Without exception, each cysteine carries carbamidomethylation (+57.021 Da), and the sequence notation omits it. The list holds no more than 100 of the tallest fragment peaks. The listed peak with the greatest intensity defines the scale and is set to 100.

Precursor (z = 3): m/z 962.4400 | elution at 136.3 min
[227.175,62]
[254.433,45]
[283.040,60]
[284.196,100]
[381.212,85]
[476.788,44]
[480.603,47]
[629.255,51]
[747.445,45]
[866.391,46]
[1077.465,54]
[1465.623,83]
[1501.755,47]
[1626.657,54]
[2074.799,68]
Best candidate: ILGIVENMSGFVCPHCSECSNIFSK, probability 0.60
Measured neutral mass: 2884.298 Da
Matched peaks: y3 381.212 | y12 1465.623 | b2 227.175 | b3 284.196

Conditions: Biological source: Sparus aurata. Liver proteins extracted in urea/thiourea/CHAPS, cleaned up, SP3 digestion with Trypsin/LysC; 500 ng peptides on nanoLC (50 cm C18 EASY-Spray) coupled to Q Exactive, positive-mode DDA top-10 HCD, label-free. The digestion used trypsin. The instrument in this experiment was Q Exactive.